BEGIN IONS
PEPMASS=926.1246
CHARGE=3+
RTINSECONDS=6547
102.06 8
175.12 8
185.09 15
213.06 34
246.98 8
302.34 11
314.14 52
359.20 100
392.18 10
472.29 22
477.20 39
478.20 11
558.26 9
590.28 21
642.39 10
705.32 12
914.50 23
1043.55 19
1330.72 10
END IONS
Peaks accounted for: [(175.12, "y1 +R"), (359.20, "y3 +PS"), (472.29, "y4 +I"), (642.39, "y6 +GL"), (914.50, "y9 +GSQ"), (1043.55, "y10 +E"), (1330.72, "y13 +SSL"), (185.09, "b2 +[Formyl]-GV"), (314.14, "b3 +E"), (477.20, "b4 +Y"), (590.28, "b5 +L"), (705.32, "b6 +D"), (392.18, "VEY internal"), (102.06, "imm(E)")]
Peptide: [Formyl]-GVEYLDLEEEQLSSLEGSQGLIPSR (prob. 90%)
Mods: formylation on the N-terminus; Formula: C119H190N30O46; Error: +2.5 ppm; Matched intensity: 83%; Bonds covered: 12 of 24; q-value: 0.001; Taxon: Saccharomyces cerevisiae; Precursor neutral mass: 2775.352 Da; Order not fixed by the main ion series: G1-V2, L7-L12, S13-L15, G17-Q19, G20-L21, P23-S24

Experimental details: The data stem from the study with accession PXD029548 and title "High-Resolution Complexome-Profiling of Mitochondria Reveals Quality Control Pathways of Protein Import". The sample was prepared from Saccharomyces cerevisiae. Complexome profiling of yeast mitochondria: digitonin-solubilised mitochondrial protein assemblies were separated by blue native gel electrophoresis, the gel lane was cryo-sliced into 0.3 mm slices and each slice was analysed by quantitative LC-MS to build abundance-mass profiles for the mitochondrial proteome. The profiles were used to find assemblies and quality-control factors at the protein import gate. enzyme=trypsin. MS/MS acquired on Orbitrap Exploris 480.